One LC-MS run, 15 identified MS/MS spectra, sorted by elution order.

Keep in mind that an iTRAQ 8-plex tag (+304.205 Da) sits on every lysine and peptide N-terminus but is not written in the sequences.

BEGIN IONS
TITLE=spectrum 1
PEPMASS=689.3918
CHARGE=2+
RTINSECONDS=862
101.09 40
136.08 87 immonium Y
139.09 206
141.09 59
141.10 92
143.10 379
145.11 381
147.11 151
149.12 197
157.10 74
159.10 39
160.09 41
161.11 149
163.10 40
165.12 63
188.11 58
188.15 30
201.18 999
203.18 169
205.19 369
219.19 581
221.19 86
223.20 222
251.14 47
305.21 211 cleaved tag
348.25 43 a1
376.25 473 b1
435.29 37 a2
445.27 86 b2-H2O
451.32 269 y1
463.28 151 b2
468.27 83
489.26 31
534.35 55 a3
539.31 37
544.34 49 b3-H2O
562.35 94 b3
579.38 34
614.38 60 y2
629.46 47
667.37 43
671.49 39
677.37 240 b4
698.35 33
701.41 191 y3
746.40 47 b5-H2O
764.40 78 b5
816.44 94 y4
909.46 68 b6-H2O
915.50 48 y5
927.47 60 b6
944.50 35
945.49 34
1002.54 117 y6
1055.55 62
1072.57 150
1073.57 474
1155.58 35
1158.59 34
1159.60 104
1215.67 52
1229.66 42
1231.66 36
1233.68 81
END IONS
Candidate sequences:
1) ASVDSYK | firm, 99%
Intensity explained: 30%
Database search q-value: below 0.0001
Source protein: Serotransferrin (A0A3Q1FJK2)
Taxon: Acanthochromis polyacanthus
Neutral mass: 1376.769 Da
Residues whose order the peaks leave open: none

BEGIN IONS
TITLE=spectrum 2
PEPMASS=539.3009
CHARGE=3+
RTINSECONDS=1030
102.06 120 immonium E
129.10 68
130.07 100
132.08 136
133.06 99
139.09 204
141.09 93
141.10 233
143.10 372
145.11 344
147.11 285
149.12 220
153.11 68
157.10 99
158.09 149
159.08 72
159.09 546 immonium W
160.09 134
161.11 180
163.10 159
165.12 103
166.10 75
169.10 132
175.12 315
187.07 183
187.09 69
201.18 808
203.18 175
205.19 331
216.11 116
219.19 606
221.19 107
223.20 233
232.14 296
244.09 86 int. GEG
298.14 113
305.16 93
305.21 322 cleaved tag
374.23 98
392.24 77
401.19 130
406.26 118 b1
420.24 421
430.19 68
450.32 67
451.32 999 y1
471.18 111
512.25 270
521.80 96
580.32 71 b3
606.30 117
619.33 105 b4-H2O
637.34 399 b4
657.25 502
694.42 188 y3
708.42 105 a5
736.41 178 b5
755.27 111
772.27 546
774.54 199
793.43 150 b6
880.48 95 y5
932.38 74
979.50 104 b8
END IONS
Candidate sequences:
1) TSSGVGEGWK | firm, 99%
Intensity explained: 27%
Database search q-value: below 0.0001
Source protein: NADH-ubiquinone oxidoreductase 75 kDa subunit, mitochondrial (A0A3Q1FZ46)
Taxon: Acanthochromis polyacanthus
Neutral mass: 1614.881 Da
Residues whose order the peaks leave open: none

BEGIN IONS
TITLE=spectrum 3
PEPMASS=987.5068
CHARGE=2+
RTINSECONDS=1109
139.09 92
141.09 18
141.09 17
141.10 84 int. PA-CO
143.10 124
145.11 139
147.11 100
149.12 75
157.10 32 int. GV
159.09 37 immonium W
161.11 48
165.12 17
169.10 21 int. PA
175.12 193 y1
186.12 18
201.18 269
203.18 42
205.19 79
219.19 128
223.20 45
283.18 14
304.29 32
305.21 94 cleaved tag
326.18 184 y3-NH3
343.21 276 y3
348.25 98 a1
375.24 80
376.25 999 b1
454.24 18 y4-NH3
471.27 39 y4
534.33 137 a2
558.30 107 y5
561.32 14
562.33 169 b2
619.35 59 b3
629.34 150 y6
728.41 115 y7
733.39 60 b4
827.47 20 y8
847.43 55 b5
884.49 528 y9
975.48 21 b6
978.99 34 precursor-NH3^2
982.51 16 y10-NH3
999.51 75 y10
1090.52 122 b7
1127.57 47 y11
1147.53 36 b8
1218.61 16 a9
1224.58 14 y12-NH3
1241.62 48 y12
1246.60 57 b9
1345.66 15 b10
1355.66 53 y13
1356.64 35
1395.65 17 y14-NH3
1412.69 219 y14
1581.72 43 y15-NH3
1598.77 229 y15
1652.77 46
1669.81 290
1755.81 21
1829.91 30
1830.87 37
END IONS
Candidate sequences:
1) AWGNNQDGVVASQPAR | firm, 99%
Intensity explained: 71%
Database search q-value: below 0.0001
Source protein: Multifunctional fusion protein (A0A3Q1FBZ5)
Taxon: Acanthochromis polyacanthus
Neutral mass: 1972.999 Da
Residues whose order the peaks leave open: P14-A15

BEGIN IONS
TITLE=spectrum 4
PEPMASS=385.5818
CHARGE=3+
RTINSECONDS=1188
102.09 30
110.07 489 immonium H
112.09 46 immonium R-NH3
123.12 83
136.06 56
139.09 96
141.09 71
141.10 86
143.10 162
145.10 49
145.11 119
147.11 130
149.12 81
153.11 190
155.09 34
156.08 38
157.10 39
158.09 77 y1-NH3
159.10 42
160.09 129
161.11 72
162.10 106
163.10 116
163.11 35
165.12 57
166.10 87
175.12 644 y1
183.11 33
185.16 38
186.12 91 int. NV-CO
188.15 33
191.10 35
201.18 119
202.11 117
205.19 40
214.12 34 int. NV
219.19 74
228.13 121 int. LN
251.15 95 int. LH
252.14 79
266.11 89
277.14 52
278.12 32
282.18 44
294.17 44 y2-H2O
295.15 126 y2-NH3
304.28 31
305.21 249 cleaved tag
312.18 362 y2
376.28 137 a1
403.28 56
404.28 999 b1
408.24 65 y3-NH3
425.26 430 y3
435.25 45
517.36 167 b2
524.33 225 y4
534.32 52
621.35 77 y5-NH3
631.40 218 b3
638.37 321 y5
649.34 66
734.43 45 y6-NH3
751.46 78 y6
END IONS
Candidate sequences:
1) VLNVLHR | firm, 99%
Intensity explained: 64%
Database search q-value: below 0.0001
Neutral mass: 1153.724 Da
Residues whose order the peaks leave open: none

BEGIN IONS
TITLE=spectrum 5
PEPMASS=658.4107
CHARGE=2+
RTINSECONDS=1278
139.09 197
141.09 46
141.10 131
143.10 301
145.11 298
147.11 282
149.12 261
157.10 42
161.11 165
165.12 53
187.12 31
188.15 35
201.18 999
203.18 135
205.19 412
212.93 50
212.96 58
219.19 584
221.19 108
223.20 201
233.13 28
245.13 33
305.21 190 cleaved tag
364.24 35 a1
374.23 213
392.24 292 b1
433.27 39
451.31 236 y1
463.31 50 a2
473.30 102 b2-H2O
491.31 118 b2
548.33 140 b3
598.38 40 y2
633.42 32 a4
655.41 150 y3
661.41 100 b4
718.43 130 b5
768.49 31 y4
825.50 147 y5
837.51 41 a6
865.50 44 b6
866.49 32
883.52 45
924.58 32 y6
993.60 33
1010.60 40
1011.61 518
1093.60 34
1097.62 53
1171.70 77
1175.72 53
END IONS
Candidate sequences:
1) SVGLGFK | firm, 99%
Intensity explained: 25%
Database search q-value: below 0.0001
Source protein: Small ribosomal subunit protein uS17 (A0A3Q1GV26)
Taxon: Acanthochromis polyacanthus
Neutral mass: 1314.807 Da
Residues whose order the peaks leave open: none

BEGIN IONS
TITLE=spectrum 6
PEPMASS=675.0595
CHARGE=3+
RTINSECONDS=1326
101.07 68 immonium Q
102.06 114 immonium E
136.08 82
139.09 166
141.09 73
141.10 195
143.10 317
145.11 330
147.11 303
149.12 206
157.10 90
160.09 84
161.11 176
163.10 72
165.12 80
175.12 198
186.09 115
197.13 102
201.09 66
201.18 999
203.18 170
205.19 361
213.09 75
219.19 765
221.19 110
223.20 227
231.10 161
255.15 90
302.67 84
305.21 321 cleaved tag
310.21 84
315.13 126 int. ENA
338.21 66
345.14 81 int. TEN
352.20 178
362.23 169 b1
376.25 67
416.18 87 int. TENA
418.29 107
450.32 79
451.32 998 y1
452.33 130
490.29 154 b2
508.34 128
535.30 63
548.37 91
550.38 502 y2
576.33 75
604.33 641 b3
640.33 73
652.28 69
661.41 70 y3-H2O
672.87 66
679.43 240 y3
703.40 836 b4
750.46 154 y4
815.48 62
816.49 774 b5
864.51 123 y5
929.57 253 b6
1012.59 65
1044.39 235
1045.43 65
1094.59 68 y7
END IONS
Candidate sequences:
1) GQNVLLTENAEVK | firm, 99%
Intensity explained: 44%
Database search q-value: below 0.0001
Neutral mass: 2022.157 Da
Residues whose order the peaks leave open: T7-E8

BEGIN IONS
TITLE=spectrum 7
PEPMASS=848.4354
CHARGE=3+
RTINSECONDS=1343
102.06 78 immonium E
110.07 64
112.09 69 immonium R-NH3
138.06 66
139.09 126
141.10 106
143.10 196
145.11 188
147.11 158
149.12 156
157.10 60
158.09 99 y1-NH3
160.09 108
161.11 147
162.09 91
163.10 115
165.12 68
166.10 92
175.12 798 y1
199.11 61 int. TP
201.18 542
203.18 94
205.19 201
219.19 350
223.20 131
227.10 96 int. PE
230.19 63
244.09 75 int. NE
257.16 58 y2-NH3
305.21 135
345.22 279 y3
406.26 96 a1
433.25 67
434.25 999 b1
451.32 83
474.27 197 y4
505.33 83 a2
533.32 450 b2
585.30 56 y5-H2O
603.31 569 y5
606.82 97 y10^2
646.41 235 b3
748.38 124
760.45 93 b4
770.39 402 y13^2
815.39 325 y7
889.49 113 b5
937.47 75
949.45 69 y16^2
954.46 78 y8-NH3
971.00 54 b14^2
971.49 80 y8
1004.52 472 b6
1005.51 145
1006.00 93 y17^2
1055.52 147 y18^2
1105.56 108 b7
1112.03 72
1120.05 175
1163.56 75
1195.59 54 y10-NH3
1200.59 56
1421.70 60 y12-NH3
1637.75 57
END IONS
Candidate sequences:
1) EVLNEDTPELQRPDEEAVR | firm, 99%
Intensity explained: 61%
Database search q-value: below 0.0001
Source protein: SNW domain-containing protein 1 (A0A3Q1FWG9)
Taxon: Acanthochromis polyacanthus
Neutral mass: 2542.284 Da
Residues whose order the peaks leave open: P8-E9, L10-Q11, P13-D14, A17-V18

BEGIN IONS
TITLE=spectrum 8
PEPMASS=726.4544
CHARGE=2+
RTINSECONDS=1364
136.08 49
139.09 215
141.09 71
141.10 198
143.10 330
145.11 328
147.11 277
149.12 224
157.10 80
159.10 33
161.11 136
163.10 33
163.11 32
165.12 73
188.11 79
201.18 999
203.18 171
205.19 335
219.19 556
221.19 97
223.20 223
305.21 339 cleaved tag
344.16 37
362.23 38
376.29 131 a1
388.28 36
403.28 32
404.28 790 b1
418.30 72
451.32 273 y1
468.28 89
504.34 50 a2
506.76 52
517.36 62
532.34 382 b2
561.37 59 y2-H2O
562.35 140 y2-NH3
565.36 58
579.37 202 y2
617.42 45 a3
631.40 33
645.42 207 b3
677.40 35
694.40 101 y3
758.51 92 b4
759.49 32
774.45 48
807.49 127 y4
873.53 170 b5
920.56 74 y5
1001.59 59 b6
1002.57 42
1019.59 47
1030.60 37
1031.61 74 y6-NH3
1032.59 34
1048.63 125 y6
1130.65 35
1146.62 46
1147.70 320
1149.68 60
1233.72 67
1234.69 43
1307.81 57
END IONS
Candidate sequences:
1) VQILDQK | firm, 99%
Intensity explained: 37%
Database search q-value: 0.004
Neutral mass: 1450.894 Da
Residues whose order the peaks leave open: none

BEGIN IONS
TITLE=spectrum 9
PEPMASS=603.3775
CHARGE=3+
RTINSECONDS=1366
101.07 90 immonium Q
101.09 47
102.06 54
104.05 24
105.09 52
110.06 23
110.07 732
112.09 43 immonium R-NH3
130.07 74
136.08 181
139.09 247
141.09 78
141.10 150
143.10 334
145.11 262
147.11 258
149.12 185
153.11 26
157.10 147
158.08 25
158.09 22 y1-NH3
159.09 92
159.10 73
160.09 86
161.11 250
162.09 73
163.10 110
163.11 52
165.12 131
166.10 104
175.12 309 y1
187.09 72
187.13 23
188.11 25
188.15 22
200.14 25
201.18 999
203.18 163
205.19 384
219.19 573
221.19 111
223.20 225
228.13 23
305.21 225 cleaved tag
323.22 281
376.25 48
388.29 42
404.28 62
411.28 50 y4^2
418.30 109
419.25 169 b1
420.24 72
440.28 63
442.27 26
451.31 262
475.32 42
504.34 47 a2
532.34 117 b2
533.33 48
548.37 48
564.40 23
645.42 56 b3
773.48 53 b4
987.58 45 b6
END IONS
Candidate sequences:
1) NLLQVDLTKR | good, 90%
Intensity explained: 14%
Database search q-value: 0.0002
Neutral mass: 1807.111 Da
Residues whose order the peaks leave open: V5-D6, L7-K9

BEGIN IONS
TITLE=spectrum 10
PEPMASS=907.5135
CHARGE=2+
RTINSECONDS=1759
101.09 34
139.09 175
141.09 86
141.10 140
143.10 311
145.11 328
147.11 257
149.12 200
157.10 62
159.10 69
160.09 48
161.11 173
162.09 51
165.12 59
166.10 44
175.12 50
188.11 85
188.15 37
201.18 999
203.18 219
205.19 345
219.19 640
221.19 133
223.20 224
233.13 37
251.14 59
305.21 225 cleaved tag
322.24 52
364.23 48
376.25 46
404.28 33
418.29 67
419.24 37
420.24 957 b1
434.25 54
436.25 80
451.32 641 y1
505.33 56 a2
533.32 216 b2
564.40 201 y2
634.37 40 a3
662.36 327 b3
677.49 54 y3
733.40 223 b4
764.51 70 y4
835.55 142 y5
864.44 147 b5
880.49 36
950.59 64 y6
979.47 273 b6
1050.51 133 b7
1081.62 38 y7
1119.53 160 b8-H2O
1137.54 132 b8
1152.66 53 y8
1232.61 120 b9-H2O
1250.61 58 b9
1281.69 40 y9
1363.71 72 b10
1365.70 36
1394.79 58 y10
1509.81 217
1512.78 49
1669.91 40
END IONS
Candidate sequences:
1) DIEAMDASILK | firm, 99%
Intensity explained: 44%
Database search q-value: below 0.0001
Neutral mass: 1813.012 Da
Residues whose order the peaks leave open: none

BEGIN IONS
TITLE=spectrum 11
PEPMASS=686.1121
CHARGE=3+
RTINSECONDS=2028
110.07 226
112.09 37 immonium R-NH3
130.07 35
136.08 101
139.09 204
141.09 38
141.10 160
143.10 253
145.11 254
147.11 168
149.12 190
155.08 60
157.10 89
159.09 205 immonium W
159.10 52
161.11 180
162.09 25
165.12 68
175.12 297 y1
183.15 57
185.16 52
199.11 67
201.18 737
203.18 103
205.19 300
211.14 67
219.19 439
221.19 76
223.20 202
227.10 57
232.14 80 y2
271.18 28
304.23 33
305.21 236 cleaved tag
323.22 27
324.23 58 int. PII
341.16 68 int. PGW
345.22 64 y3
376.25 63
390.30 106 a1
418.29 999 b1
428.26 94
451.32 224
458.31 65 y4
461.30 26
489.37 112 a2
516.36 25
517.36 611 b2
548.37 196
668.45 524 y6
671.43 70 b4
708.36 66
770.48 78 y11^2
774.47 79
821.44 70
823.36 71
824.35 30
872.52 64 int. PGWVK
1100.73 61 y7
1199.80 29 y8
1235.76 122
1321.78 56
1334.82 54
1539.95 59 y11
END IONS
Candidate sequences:
1) LVPGWVKPIIIGR | firm, 99%
Intensity explained: 41%
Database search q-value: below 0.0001
Source protein: Isocitrate dehydrogenase [NADP] (A0A3Q1FSA6)
Taxon: Acanthochromis polyacanthus
Neutral mass: 2055.314 Da
Residues whose order the peaks leave open: P3-G4, P8-I9

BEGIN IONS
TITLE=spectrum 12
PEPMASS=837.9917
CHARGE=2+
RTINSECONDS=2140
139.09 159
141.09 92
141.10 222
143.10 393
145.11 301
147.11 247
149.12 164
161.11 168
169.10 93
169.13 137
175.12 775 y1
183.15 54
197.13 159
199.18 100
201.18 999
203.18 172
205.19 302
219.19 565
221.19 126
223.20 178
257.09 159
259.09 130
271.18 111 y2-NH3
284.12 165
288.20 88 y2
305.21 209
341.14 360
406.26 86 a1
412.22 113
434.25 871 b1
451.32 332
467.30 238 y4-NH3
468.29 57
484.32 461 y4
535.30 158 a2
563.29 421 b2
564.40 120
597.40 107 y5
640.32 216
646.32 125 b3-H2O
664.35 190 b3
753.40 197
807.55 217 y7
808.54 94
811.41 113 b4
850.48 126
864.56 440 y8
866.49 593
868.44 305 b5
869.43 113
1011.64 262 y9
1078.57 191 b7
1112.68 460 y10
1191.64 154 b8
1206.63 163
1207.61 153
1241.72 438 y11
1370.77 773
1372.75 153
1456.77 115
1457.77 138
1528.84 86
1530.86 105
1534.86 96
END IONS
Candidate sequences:
1) EETFGPLLPVIR | firm, 99%
Intensity explained: 40%
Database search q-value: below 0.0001
Source protein: Succinate-semialdehyde dehydrogenase (A0A3Q1EYE5)
Taxon: Acanthochromis polyacanthus
Neutral mass: 1673.969 Da
Residues whose order the peaks leave open: P6-L7, P9-V10

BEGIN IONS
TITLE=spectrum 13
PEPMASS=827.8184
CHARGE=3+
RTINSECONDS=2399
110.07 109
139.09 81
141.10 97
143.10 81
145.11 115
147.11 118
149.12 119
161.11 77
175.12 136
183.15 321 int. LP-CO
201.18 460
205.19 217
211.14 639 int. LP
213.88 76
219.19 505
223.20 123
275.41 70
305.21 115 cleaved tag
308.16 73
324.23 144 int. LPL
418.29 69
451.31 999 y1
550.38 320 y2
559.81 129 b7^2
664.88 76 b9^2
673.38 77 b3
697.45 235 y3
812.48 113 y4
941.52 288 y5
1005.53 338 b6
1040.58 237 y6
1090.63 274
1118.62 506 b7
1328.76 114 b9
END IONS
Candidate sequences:
1) RPDFANLPLIVEDFVK | firm, 99%
Intensity explained: 62%
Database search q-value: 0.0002
Source protein: Glutamine amidotransferase-like class 1 domain-containing protein 1 (A0A3Q1HB19)
Taxon: Acanthochromis polyacanthus
Neutral mass: 2480.433 Da
Residues whose order the peaks leave open: R1-D3, F4-N6, P8-L9

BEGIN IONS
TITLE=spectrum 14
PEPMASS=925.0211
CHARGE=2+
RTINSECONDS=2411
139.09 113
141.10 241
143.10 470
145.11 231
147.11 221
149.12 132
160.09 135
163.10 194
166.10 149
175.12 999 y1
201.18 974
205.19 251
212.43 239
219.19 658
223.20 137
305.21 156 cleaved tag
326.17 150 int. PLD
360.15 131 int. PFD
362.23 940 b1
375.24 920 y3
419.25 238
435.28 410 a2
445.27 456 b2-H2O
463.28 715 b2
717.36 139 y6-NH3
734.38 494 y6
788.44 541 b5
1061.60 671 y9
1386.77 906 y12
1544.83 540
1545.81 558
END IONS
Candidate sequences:
1) GTPLDITLPFDLSR | good, 90%
Intensity explained: 58%
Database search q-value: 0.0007
Source protein: Leukotriene A(4) hydrolase (A0A3Q1FZF3)
Taxon: Acanthochromis polyacanthus
Neutral mass: 1848.028 Da
Residues whose order the peaks leave open: P3-D5, I6-L8, P9-D11, L12-S13

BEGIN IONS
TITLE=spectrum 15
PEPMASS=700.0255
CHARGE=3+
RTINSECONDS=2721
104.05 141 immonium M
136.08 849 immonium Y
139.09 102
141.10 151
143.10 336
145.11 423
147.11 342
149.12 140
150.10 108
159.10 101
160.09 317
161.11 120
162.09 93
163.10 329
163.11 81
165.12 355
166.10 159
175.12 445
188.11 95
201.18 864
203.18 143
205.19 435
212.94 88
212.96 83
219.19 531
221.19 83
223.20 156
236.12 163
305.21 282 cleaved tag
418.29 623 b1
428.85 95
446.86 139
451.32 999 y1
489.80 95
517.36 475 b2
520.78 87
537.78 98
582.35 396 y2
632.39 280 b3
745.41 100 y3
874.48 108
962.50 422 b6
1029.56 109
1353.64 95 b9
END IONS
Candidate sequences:
1) LVDSENFDEYMK | firm, 99%
Intensity explained: 40%
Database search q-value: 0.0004
Source protein: Cellular retinoic acid-binding protein 1 (A0A3Q1GP87)
Taxon: Acanthochromis polyacanthus
Neutral mass: 2097.055 Da
Residues whose order the peaks leave open: S4-N6, F7-E9

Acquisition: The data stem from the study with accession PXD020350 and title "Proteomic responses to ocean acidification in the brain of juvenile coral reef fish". This one is from Acanthochromis polyacanthus. Conditions of this sample: material: whole brain; time: juvenile, 5 weeks old; extract: protein, tryptic peptides, SCX fractionated; mixed channels: control and elevated CO2 (short-term, long-term, inter-generational) for sensitive and tolerant parental phenotypes. Digested with trypsin. Data were collected on Q Exactive HF.